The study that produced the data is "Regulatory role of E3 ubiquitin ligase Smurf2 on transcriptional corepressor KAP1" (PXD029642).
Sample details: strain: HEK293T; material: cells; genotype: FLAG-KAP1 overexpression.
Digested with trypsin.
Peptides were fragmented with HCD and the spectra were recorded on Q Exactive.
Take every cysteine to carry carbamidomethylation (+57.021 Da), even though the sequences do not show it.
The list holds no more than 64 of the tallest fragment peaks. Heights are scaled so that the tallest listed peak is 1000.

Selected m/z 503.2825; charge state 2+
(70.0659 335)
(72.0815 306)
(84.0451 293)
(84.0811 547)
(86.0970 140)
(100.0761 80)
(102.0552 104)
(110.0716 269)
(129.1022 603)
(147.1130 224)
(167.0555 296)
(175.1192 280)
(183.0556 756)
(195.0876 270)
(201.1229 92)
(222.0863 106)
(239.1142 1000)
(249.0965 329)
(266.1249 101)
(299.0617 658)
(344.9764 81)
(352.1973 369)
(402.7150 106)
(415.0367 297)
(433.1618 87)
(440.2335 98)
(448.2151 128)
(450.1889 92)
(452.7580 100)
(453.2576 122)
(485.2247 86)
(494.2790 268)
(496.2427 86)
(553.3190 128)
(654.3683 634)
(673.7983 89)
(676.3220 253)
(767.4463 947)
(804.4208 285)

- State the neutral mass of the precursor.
  From (m/z − 1.00728) × 2 we get 1004.550 Da.

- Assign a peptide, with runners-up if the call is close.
  THLTLHQR
P(correct): 0.99

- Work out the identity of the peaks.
  84.0451 → Q-NH3 immonium
86.0970 → L/I immonium
110.0716 → H immonium
175.1192 → y1
239.1142 → b2
352.1973 → b3
440.2335 → y3
452.7580 → y7^2+
494.2790 → precursor-H2O^2+
553.3190 → y4
654.3683 → y5
767.4463 → y6